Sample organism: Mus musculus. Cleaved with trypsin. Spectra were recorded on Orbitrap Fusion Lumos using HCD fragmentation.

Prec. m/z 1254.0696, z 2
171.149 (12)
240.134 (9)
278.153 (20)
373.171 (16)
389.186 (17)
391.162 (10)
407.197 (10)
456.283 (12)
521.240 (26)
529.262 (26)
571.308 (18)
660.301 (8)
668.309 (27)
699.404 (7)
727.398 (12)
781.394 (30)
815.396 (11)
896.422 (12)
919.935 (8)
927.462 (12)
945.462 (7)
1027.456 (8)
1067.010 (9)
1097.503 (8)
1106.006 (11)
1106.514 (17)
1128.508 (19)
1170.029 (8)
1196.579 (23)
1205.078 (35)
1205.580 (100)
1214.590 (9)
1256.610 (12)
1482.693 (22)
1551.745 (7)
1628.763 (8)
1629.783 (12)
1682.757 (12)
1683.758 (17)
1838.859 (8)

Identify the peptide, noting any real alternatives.
1. VVKEDGVMS(+79.97)PEKTMDIFNEMK 0.99

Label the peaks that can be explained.
a2 171.149, y2 278.153, KED internal 373.171, y3-H2O 389.186, FNE internal 391.162, y3 407.197, b4 456.283, y4 521.240, b5 571.308, y5 668.309, a7 699.404, b7 727.398, y6 781.394, y7 896.422, y16-H3PO4 2+ 919.935, b9-H3PO4 927.462, y8 1027.456, y19-H3PO4 2+ 1106.006, y19-H3PO4 2+ isotope 1106.514, y9 1128.508, prec-H3PO4 2+ 1205.078, y10 1256.610, y12 1482.693, b15-H3PO4 1628.763, y14-H3PO4 1682.757, y14-H3PO4 isotope 1683.758, y16-H3PO4 1838.859